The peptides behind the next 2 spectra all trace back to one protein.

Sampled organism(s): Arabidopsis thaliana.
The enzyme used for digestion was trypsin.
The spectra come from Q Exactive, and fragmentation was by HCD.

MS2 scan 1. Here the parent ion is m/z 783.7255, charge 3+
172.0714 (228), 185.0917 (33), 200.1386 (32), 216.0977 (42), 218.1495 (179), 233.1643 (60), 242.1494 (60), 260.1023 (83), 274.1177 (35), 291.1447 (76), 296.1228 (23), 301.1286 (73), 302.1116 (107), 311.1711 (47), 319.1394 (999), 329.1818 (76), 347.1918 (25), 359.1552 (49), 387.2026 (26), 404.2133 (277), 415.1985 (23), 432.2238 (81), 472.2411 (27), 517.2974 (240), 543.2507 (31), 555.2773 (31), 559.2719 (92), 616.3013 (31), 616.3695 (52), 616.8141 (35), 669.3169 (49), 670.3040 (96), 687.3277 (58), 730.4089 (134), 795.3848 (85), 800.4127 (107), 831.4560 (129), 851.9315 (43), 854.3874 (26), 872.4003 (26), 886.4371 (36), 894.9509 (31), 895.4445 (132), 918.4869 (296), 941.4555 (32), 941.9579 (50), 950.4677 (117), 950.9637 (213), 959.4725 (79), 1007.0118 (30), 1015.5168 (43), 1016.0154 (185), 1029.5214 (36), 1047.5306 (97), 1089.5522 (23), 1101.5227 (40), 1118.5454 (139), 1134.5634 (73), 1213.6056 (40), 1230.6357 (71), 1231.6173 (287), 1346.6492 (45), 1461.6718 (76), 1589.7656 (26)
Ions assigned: 319.1394 (b3), 918.4869 (y9), 1231.6173 (y12), 404.2133 (y4), 517.2974 (y5), 172.0714 (b2), 950.9637 (y18-NH3^2), 1016.0154 (y19^2), 218.1495 (y2), 1118.5454 (b10), 730.4089 (y7), 895.4445 (y17^2), 831.4560 (y8), 950.4677 (y18-H2O^2), 302.1116 (b3-NH3), 1047.5306 (y10), 559.2719 (y11-NH3^2), 795.3848 (y15^2), 432.2238 (b4), 959.4725 (y18^2), 291.1447 (a3), 1461.6718 (y14), 329.1818 (y3-H2O), 1134.5634 (y11), 301.1286 (b3-H2O), 242.1494 (int. IQ), 616.3695 (y6), 359.1552 (int. KDD), 1346.6492 (y13), 851.9315 (y16^2), 216.0977 (int. QS), 1213.6056 (y12-H2O), 1101.5227 (b10-NH3), 1029.5214 (y10-H2O), 886.4371 (y17-H2O^2), 185.0917 (int. PS), 200.1386 (y2-H2O), 543.2507 (b5-NH3), 1007.0118 (y19-H2O^2), 472.2411 (int. LKDD), 1589.7656 (y15), 347.1918 (y3), 1089.5522 (y20^2), 415.1985 (b4-NH3)
Candidate sequences:
1. NGFIQSLKDDPSQ(deam)STNVLGEAK - 99%

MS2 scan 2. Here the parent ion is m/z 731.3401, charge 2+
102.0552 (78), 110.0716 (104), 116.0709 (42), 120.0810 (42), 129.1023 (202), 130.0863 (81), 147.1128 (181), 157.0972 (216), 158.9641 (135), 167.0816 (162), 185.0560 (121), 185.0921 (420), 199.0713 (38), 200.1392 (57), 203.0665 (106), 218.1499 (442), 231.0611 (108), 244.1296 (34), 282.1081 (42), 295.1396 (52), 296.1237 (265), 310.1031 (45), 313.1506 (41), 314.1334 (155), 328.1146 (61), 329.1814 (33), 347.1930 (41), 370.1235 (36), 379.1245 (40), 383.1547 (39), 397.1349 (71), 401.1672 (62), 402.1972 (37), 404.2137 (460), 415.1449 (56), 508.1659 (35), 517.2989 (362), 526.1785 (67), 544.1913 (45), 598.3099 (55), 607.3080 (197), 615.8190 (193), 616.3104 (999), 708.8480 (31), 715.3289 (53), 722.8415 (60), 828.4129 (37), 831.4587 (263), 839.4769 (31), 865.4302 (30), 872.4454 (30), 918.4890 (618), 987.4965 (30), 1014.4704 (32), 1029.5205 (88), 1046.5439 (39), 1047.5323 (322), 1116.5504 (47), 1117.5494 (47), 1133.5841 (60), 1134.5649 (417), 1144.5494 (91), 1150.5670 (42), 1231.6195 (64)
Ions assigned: 616.3104 (y12^2), 918.4890 (y9), 404.2137 (y4), 218.1499 (y2), 185.0921 (int. PS), 1134.5649 (y11), 517.2989 (y5), 1047.5323 (y10), 296.1237 (int. PSQ(deam)-H2O), 831.4587 (y8), 157.0972 (int. PS-CO), 129.1023 (y1-H2O), 607.3080 (y12-H2O^2), 147.1128 (y1), 167.0816 (int. PS-H2O), 314.1334 (int. PSQ(deam)), 231.0611 (b2), 203.0665 (a2), 1029.5205 (y10-H2O), 130.0863 (y1-NH3), 102.0552 (imm E), 397.1349 (b4-H2O), 526.1785 (b5-H2O), 1231.6195 (y12), 401.1672 (int. PSQ(deam)S), 328.1146 (b3), 200.1392 (y2-H2O), 415.1449 (b4), 1117.5494 (y11-H2O 13C), 1116.5504 (y11-H2O), 310.1031 (b3-H2O), 544.1913 (b5), 347.1930 (y3), 402.1972 (int. STNV), 329.1814 (y3-H2O)
Candidate sequences:
1. DDPSQ(deam)STNVLGEAK - 99%

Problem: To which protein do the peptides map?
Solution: Immunoglobulin G-binding protein A (spa, P38507, Staphylococcus aureus).

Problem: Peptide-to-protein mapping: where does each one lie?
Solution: NGFIQSLKDDPSQSTNVLGEAK (123-144), DDPSQSTNVLGEAK (131-144).

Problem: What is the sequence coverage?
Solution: 22 of 508 residues covered (4%).